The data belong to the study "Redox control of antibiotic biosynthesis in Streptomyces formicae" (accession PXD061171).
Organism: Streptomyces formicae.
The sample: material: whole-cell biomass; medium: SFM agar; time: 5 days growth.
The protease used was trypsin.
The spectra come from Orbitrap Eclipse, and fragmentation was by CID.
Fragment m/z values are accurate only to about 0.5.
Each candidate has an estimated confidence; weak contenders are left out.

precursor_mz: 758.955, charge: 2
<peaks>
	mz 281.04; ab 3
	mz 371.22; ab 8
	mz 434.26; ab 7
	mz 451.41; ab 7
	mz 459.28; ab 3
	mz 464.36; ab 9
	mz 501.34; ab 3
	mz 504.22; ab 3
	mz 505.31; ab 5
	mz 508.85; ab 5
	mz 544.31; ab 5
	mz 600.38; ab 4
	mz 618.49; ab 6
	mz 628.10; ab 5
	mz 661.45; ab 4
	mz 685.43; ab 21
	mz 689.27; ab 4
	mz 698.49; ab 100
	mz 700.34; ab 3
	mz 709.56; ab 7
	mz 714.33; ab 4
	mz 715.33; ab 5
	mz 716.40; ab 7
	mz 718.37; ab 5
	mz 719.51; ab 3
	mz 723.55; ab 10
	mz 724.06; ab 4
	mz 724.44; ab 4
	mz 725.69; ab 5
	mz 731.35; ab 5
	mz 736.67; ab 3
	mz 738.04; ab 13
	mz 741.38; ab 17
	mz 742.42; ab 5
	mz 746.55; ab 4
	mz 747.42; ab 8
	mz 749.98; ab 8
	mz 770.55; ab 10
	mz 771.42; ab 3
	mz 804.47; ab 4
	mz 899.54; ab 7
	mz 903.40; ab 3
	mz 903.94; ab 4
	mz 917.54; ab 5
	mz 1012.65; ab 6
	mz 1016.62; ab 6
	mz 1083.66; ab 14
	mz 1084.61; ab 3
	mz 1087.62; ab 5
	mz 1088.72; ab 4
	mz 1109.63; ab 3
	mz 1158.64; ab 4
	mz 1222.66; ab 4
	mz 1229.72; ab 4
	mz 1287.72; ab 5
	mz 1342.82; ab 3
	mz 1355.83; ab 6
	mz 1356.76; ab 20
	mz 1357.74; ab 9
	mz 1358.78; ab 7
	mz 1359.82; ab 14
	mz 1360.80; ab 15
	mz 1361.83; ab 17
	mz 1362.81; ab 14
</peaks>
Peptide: [TMTpro]-EALEGLVAAALR (firm, 99%)
Intensity explained: 21% | Bonds covered: 11 of 11 | From protein: Transcriptional regulator, TetR family (KY5_0107c, A0A291Q0U8) | Species: Streptomyces formicae
Ion assignments: b1 at 434.26; y5 at 501.34; b2 at 505.31; b3 at 618.49; b4 at 747.42; p-H2O++ at 749.98; y8 at 770.55; y8 M+1 at 771.42; b5 at 804.47; b6 at 917.54; y10 at 1012.65; b7 at 1016.62; y11 at 1083.66; y11 M+1 at 1084.61; b8 at 1087.62; b8 M+1 at 1088.72; b9 at 1158.64; b10 at 1229.72; b11 at 1342.82